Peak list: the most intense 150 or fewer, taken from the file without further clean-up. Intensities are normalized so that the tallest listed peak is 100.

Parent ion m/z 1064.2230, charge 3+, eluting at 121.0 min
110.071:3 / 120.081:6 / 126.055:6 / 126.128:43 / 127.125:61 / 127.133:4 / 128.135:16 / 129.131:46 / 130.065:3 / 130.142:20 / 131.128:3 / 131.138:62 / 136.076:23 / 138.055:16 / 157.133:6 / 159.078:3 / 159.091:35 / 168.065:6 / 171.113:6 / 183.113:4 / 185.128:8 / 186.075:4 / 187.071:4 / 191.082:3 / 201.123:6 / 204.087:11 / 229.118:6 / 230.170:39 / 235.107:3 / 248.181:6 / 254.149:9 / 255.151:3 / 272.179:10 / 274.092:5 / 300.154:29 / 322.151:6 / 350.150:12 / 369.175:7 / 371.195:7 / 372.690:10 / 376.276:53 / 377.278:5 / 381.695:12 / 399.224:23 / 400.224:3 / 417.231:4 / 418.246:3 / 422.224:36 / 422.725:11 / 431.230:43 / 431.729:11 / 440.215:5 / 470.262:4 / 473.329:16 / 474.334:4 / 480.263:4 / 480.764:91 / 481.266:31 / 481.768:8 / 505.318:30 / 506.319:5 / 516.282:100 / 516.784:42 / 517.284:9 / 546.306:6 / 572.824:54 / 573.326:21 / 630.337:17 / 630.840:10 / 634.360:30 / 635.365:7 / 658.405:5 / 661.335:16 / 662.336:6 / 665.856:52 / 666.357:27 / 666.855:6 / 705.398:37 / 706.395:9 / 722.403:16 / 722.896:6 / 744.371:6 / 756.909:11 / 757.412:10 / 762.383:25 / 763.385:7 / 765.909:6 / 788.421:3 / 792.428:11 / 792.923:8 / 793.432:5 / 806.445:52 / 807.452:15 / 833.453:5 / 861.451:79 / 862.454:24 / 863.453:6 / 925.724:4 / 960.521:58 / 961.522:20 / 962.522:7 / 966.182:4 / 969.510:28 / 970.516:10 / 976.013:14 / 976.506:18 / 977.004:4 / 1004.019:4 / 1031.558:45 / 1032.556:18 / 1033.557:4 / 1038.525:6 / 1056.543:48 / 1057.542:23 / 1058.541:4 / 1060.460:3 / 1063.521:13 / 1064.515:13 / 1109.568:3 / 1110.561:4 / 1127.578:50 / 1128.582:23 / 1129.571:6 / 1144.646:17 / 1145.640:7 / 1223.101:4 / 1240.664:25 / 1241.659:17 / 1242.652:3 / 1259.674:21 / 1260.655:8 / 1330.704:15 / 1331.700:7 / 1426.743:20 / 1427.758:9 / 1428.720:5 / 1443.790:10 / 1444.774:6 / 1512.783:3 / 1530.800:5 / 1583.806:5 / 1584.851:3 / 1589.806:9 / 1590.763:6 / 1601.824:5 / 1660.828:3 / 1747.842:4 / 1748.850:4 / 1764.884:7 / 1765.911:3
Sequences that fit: {"[TMT6plex]-STQDTVVALDALSAYWIASYTAEEK[TMT6plex]": "very high"}
PTMs: a TMT 6/10/11-plex tag on the N-terminus and a TMT 6/10/11-plex tag on K25 | Molecular formula: C138[13C]8H226N30[15N]2O47 | Theoretical neutral mass: 3189.6487 Da | Precursor mass error: -0.5 ppm | Intensity explained: 59% | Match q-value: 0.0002
Identified fragments:
reporter: 126.13
reporter: 127.13
reporter: 127.13
reporter: 128.14
reporter: 129.13
reporter: 130.14
reporter: 131.14
Y immonium: 136.08
int(AL-CO): 157.13
int(SA): 159.08
W immonium: 159.09
int(VA): 171.11
int(TV-H2O): 183.11
int(AL): 185.13
int(DA): 187.07
int(TV): 201.12
int(LD): 229.12
cleaved tag: 230.17
int(AY): 235.11
int(ALD): 300.15
int(YW): 350.15
int(ALDA): 371.20
y1+: 376.28
y1+ M+1: 377.28
int(VALD): 399.22
int(VALD) M+1: 400.22
b2+: 418.25
y2+: 505.32
y2+ M+1: 506.32
b3+: 546.31
y3+: 634.36
y3+ M+1: 635.37
b4+: 661.34
b4+ M+1: 662.34
y4+: 705.40
y4+ M+1: 706.40
b5-H2O+: 744.37
b5+: 762.38
b5+ M+1: 763.39
y5+: 806.45
y5+ M+1: 807.45
a6+: 833.45
b6+: 861.45
b6+ M+1: 862.45
b6+ M+2: 863.45
b7+: 960.52
b7+ M+1: 961.52
b7+ M+2: 962.52
y6+: 969.51
y6+ M+1: 970.52
b8+: 1031.56
b8+ M+1: 1032.56
b8+ M+2: 1033.56
y7-H2O+: 1038.53
y7+: 1056.54
y7+ M+1: 1057.54
y7+ M+2: 1058.54
y8-H2O+: 1109.57
y8-NH3+: 1110.56
y8+: 1127.58
y8+ M+1: 1128.58
b9+: 1144.65
b9+ M+1: 1145.64
y9+: 1240.66
y9+ M+1: 1241.66
y9+ M+2: 1242.65
b10+: 1259.67
b11+: 1330.70
b11+ M+1: 1331.70
y10+: 1426.74
y10+ M+1: 1427.76
y24-H2O++: 1428.72
b12+: 1443.79
y11+: 1589.81
y12+: 1660.83

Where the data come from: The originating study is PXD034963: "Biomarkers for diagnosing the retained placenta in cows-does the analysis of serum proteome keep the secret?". Species: Bos taurus. Sample details: material: serum; time: 12-24 h after calving; mixed groups: retained placenta and physiologic puerperium samples plus pooled internal standard. Proteolytic enzyme: trypsin. Instrument | Q Exactive.